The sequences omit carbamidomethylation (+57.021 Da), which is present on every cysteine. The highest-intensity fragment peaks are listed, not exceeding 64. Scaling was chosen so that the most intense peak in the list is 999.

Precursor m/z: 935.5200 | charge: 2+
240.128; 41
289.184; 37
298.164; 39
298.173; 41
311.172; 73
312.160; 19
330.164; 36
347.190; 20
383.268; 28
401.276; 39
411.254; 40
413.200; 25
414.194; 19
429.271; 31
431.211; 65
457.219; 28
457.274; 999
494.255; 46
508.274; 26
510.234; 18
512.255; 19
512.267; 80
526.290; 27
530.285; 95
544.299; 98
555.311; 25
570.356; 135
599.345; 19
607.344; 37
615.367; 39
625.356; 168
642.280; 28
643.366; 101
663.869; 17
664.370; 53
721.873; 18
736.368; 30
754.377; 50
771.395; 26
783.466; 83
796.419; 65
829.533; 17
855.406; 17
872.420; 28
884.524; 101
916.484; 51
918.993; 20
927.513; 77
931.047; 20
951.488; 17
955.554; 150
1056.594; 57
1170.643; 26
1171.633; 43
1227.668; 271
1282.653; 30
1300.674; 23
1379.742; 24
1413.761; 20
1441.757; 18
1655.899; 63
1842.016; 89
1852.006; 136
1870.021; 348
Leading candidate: ITTIDVGNTATNVIPAAAK (prob. 99%)
Molecular formula: C81H140N22O28
Calculated mass: 1869.0207 Da
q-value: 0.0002
Protein's organism: Caulobacter vibrioides
Neutral mass: 1869.025 Da
Termini: one end was not made by the enzyme
Annotation:
* 289.184 = y3
* 298.173 = b3-H2O
* 311.172 = int PAAA
* 330.164 = int TID
* 401.276 = a4
* 411.254 = b4-H2O
* 429.271 = b4
* 431.211 = int TTID
* 457.274 = y5
* 526.290 = b5-H2O
* 544.299 = b5
* 570.356 = y6
* 615.367 = a6
* 625.356 = b6-H2O
* 643.366 = b6
* 663.869 = y14 2+
* 783.466 = y8
* 796.419 = b8-H2O
* 884.524 = y9
* 955.554 = y10
* 1056.594 = y11
* 1170.643 = y12
* 1227.668 = y13
* 1282.653 = b13-H2O
* 1300.674 = b13
* 1413.761 = b14
* 1441.757 = y15
* 1655.899 = y17
* 1870.021 = precursor

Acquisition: Organism: Caulobacter vibrioides NA1000. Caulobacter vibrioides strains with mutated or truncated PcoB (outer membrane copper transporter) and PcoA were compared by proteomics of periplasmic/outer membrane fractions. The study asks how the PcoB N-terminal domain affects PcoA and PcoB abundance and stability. Conditions of this sample: strain: NA1000; medium: PYE. The enzyme used for digestion was trypsin. The measurements were made on timsTOF Pro.